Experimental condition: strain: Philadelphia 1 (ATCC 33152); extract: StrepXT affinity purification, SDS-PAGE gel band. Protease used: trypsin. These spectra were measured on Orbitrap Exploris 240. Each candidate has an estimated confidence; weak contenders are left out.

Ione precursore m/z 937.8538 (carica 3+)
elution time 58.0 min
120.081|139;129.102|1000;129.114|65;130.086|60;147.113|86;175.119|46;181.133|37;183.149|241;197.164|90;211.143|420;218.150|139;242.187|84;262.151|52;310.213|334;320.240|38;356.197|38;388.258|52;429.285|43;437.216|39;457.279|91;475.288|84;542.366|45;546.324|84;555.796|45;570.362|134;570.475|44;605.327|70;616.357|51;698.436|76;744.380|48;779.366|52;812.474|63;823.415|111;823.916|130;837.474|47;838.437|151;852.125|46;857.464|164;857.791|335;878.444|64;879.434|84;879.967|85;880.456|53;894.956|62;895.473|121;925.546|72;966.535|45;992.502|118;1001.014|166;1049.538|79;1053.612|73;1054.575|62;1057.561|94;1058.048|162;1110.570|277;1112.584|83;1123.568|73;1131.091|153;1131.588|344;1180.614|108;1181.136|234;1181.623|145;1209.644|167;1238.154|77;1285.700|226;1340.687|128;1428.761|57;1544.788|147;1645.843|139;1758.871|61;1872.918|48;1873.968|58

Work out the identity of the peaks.
y1 at 147.113; y2 at 218.150; y4 at 388.258; y5 at 475.288; y6 at 546.324; y8 at 838.437; y9 at 966.535; y11 at 1110.570; y11 2+ at 555.796; y12 at 1209.644; y12 2+ at 605.327; y13 at 1340.687; y14 2+ at 744.380; y15 at 1544.788; y16 at 1645.843; y16 2+ at 823.415; y17 2+ at 879.967; y18 at 1872.918; y19 2+ at 1001.014; y20 2+ at 1057.561; y21 2+ at 1131.091; y22 2+ at 1180.614; y24 2+ at 1285.700; y24 3+ at 857.464; b2 at 242.187; y1-H2O at 129.102; y1-NH3 at 130.086; y5-H2O at 457.279; y19-NH3 2+ at 992.502; internal-PLV at 310.213; internal-PLVFL at 570.362; Imm-F at 120.081; y16 2+ 13C at 823.916; y24 3+ 13C at 857.791; y21 2+ 13C at 1131.588

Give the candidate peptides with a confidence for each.
KIPLVFLQNITGFMVGSKYEASGIAK
Match confidence: very strong, 99%
Competing matches: nothing close